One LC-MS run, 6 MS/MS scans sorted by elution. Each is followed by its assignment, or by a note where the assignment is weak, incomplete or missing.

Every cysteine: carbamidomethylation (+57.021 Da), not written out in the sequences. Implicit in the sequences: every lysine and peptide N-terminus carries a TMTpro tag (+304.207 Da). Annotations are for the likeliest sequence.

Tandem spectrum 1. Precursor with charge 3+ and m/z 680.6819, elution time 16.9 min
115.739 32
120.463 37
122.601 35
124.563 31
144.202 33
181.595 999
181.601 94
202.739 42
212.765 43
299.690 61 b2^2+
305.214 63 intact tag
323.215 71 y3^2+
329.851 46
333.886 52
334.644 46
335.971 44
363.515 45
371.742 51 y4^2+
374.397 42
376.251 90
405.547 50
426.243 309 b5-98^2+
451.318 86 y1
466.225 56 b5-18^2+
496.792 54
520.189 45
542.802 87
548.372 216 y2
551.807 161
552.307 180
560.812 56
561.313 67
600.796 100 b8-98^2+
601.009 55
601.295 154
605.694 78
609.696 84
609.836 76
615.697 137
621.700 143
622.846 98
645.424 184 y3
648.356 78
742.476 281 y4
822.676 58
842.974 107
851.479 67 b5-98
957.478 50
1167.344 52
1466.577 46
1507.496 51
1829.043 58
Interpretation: HRPSS(ph)PAT(ph)PPPK, probability 0.90; or HRPS(ph)SPAT(ph)PPPK, probability 0.05
The doubt is over which residue is modified.
Modified residues: phosphorylation on S5 and phosphorylation on T8; Measured neutral mass: 2039.024 Da; Order taken from the database: H1-R2, P3-T8

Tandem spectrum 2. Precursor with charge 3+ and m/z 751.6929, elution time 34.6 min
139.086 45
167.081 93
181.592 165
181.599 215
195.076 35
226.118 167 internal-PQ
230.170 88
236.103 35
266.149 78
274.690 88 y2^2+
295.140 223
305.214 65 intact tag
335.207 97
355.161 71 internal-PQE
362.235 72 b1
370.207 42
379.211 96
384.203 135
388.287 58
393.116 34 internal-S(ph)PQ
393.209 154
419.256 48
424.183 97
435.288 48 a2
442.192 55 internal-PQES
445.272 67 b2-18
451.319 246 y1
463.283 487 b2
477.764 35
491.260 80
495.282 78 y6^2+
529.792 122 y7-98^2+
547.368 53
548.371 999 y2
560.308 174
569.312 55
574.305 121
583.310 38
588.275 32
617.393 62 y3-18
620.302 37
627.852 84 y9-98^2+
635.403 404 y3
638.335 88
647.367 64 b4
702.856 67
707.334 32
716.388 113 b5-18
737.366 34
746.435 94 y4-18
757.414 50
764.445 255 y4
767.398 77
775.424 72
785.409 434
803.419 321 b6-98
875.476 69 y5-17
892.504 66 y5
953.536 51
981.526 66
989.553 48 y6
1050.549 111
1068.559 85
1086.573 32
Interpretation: GTPSSS(ph)PVS(ph)PQESPK, probability 0.75; or GTPSS(ph)SPVS(ph)PQESPK, probability 0.20
The doubt is over which residue is modified.
Measured neutral mass: 2252.057 Da

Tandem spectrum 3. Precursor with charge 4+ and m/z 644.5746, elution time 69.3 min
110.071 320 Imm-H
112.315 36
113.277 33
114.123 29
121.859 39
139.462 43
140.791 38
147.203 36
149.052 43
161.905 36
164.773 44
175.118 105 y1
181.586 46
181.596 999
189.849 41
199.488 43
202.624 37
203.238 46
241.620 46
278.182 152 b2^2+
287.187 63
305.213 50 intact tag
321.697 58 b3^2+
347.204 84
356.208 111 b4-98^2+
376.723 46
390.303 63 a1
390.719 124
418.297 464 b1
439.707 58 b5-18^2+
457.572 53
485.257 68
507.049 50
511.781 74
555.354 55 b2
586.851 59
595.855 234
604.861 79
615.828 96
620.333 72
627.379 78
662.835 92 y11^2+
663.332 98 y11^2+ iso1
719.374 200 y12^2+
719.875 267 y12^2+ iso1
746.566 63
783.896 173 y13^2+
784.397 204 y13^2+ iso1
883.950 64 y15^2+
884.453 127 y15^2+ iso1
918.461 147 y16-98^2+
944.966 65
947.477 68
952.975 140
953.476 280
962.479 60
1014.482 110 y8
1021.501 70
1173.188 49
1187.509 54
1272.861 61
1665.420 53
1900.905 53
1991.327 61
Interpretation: LHSS(ph)SLELGPRPLEQENER, probability 0.95
Modified residues: phosphorylation on S4; Measured neutral mass: 2574.269 Da; Order taken from the database: S5-L6, G9-R11, P12-E18

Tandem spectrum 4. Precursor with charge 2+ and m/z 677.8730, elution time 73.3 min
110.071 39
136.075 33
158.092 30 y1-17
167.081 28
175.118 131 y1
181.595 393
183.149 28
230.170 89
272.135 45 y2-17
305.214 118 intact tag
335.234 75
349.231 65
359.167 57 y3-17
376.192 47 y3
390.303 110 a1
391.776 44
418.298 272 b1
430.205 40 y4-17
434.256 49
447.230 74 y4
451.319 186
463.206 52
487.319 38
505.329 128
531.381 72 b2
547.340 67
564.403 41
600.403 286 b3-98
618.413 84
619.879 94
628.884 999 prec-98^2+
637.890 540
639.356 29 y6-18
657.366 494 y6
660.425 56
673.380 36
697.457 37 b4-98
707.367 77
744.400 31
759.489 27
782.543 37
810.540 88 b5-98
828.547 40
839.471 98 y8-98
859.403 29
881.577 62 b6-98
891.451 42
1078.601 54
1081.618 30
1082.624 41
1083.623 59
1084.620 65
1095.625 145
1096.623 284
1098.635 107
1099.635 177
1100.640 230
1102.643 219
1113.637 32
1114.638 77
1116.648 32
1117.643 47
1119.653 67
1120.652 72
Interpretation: LLS(ph)PIASNR, probability 0.99
Modified residues: phosphorylation on S3; Measured neutral mass: 1353.731 Da; Order taken from the database: P4-I5, S7-N8

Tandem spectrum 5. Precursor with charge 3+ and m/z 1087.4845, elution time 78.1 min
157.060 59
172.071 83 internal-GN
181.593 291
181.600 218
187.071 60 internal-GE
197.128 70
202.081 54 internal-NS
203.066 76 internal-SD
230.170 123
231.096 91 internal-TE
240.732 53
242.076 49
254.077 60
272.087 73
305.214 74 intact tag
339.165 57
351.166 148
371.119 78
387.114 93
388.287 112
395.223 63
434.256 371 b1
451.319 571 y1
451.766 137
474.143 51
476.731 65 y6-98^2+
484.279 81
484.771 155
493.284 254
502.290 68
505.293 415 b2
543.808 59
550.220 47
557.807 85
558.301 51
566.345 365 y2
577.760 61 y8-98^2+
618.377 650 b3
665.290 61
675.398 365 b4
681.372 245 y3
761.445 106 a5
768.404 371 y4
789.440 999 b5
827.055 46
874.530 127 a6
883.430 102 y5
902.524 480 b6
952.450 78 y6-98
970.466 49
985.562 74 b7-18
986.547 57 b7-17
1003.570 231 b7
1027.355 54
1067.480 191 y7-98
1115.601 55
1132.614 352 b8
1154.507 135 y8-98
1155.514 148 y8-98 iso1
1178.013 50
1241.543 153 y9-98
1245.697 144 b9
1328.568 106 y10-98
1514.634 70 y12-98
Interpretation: EALGNLTELNSSDGESSSDS(ph)DSDDK, probability 0.80; or EALGNLTELNSSDGESSS(ph)DSDSDDK, probability 0.15
The doubt is over which residue is modified.
Measured neutral mass: 3259.432 Da

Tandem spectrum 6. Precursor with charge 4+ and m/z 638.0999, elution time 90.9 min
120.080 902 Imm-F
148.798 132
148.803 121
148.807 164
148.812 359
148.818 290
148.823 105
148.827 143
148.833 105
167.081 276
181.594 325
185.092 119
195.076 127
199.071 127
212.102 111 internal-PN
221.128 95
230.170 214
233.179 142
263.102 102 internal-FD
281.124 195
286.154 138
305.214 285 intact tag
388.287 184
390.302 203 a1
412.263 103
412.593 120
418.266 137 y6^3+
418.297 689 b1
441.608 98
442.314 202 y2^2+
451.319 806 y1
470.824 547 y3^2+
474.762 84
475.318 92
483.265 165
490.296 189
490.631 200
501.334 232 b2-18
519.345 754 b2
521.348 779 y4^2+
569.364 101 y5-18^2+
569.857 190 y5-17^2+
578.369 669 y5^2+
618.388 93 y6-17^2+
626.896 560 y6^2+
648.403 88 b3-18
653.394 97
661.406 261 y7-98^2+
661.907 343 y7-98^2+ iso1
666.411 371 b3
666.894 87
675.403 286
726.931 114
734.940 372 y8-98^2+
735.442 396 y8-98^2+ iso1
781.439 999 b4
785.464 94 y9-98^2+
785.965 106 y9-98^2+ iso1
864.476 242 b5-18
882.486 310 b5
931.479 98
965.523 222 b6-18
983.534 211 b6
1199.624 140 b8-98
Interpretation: LTFDTTFS(ph)PNTGKK, probability 0.99
Modified residues: phosphorylation on S8; Measured neutral mass: 2548.370 Da; Order taken from the database: F7-S8

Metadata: In terms of species, the sample is from Mus musculus. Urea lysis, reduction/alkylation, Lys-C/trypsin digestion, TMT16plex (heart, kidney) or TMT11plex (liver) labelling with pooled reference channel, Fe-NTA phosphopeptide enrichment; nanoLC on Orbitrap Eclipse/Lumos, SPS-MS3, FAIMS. Sample conditions: strain: Collaborative Cross strains (mixed in multiplex); material: heart; treatment: fasted 6 hours; extract: Fe-NTA phosphopeptide enrichment; multiplexed samples: male and female mice of 58 Collaborative Cross strains plus pooled reference. The digestion used trypsin. The data were collected using HCD fragmentation.